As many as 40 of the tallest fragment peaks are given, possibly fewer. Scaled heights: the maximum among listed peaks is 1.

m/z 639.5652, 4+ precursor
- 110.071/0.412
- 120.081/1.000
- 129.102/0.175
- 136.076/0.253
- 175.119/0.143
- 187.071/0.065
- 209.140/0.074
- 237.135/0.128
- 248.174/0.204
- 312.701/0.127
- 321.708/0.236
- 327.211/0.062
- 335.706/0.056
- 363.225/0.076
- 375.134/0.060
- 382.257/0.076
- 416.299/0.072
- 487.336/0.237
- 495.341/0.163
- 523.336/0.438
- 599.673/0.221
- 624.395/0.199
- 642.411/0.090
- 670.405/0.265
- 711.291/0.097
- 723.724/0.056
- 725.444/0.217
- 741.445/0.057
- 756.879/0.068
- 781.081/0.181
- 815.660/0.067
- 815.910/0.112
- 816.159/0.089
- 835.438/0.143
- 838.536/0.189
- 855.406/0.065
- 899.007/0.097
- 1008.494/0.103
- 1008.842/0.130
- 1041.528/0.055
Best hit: KGESVAQADFRILDNSIEDYER (confidence 60%); none of these (confidence 40%)
Marked peaks:
120.08: Imm-F
136.08: Imm-Y
175.12: y(1)
711.29: y(5)

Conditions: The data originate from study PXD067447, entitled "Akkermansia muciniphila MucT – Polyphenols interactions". The sample material stems from Akkermansia muciniphila ATCC BAA-835. Peptides were generated by digestion with trypsin. Peptides were fragmented with HCD and the spectra were recorded on Orbitrap Exploris 480.